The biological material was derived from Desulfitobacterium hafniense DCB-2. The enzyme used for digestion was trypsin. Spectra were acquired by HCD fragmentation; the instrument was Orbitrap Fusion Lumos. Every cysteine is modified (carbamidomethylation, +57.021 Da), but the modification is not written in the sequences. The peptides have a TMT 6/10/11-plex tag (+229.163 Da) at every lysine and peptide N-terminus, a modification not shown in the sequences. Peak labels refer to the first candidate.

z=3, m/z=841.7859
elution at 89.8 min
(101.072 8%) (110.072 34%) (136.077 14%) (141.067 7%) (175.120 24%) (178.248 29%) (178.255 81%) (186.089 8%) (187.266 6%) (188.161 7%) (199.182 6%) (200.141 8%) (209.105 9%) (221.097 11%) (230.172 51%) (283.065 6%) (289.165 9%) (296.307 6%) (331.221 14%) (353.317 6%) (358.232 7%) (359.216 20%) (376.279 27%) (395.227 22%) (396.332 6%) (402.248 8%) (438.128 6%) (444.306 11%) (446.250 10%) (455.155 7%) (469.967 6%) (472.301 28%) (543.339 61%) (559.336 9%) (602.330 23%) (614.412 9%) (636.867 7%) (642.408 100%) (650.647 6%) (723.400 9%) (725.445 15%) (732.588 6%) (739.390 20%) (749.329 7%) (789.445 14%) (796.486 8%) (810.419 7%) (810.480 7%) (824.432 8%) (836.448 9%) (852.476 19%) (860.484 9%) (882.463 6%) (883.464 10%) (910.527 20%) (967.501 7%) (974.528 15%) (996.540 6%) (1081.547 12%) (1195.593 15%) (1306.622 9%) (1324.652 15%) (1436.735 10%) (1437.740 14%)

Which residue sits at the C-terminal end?
R, arginine.

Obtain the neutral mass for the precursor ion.
First m/z − 1.00728, then × 3: 2522.336 Da.

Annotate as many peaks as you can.
y1 +R at 175.120, y2 +N at 289.165, y3 +I at 402.248, y5 +AE at 602.330, y6 +H at 739.390, y7 +I at 852.476, y8 +D at 967.501, y9 +N at 1081.547, y10 +N at 1195.593, y12 +LQ at 1436.735, b1 +E at 359.216, b2 +I at 472.301, b3 +A at 543.339, b4 +V at 642.408, b5 +M(ox) at 789.445, b6 +A at 860.484, b7 +N at 974.528, y11-NH3 at 1306.622, b5-CH4SO at 725.445, b6-CH4SO at 796.486, b7-CH4SO at 910.527, a1 at 331.221, a2 at 444.306, a4 at 614.412, internal AN at 186.089, internal HA at 209.105, Q immonium at 101.072, H immonium at 110.072, tag ion at 230.172, y12 iso1 at 1437.740

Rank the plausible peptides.
EIAVM(ox)ANLLQNNDIHAEINR [near certain]

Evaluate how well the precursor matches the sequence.
Since the calculated m/z is 841.7777, the error works out to +9.7 ppm.

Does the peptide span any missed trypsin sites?
It has none.

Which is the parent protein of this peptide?
Hydrogenase accessory protein HypB (Dhaf_4943, B8G0K0), residues 6 to 25.

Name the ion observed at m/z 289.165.
Ion y2 is the peak at m/z 289.165: the last 2 residues (NR), charge 1+.